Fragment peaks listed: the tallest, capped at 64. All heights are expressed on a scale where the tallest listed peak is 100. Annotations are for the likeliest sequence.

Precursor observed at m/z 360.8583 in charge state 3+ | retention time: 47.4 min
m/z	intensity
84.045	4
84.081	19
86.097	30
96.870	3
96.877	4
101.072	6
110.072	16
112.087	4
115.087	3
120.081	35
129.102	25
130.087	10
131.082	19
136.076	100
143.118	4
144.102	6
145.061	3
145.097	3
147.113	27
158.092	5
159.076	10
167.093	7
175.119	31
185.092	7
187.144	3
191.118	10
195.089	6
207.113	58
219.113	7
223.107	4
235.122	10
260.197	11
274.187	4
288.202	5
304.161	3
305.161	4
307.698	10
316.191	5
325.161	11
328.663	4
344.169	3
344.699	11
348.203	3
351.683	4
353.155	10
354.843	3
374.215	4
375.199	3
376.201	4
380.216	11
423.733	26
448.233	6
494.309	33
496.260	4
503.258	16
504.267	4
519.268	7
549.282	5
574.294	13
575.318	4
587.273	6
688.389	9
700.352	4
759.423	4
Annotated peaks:
* 84.08 = immonium K-NH3
* 86.10 = immonium L/I
* 110.07 = immonium H
* 129.10 = y1-H2O
* 130.09 = y1-NH3
* 131.08 = internal-SA-CO
* 136.08 = immonium Y
* 147.11 = y1
* 159.08 = internal-SA
* 167.09 = internal-GH-CO
* 195.09 = internal-GH
* 207.11 = a2
* 260.20 = y2
* 316.19 = y5^2
* 344.70 = y6^2
* 348.20 = internal-PHL
* 353.16 = internal-SAGH
* 380.22 = y7^2
* 423.73 = y8^2
* 494.31 = y4
* 496.26 = y9-H2O^2
* 688.39 = y6
* 759.42 = y7
Top hit: AYSAGHPHLK
Certainty: 99%
Not ruled out: none found
PTMs: none; Matched intensity: 62%; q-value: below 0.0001; Neutral mass: 1079.553 Da; Residues the ladder does not order: A1-Y2, P7-H8

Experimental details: Proteins were cut into peptides with trypsin. Instrument used: Q Exactive. Fragmentation used: HCD.